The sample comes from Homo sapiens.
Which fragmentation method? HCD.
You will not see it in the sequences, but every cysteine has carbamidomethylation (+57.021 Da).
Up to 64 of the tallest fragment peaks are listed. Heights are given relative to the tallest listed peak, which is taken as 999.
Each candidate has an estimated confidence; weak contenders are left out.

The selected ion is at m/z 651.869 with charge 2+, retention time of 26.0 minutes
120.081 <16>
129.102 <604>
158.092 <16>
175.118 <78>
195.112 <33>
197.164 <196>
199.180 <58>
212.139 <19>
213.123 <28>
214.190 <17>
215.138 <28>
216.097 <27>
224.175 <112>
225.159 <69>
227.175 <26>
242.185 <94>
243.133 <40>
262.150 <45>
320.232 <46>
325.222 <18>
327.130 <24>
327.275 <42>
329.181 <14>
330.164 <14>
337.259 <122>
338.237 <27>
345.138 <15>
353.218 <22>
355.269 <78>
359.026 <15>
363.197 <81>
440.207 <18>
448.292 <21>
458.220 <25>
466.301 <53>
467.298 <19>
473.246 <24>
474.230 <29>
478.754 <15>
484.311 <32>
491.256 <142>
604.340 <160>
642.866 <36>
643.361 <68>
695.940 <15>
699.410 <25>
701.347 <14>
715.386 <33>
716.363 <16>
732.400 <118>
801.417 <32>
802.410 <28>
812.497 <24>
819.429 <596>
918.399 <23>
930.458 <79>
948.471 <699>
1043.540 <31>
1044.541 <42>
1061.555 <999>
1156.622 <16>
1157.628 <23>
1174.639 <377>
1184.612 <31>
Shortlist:
- KLIESQIQTSR (confident)
Modifications: none
Intensity explained: 77%
Protein's organism: Homo sapiens
Neutral mass: 1301.723 Da
Order not fixed by the main ion series: none
Fragment assignments: y1 = 175.118 | y2 = 262.150 | y3 = 363.197 | y4 = 491.256 | y5 = 604.340 | y6 = 732.400 | y7 = 819.429 | y8 = 948.471 | y9 = 1061.555 | y10 = 1174.639 | b2 = 242.185 | b3 = 355.269 | b4 = 484.311 | y1-NH3 = 158.092 | y4-H2O = 473.246 | y4-NH3 = 474.230 | y7-H2O = 801.417 | y7-NH3 = 802.410 | y8-H2O = 930.458 | y9-H2O = 1043.540 | y10-H2O = 1156.622 | b2-H2O = 224.175 | b2-NH3 = 225.159 | b3-H2O = 337.259 | b4-H2O = 466.301 | a2 = 214.190 | a3 = 327.275 | precursor-H2O(2+) = 642.866 | precursor-NH3(2+) = 643.361 | int LI-CO = 199.180 | int IE-CO = 215.138 | int SQ = 216.097 | int LI = 227.175 | int IE = 243.133 | int ESQ-H2O = 327.130 | int SQI = 329.181 | int IES = 330.164 | int ESQ = 345.138 | int IESQ = 458.220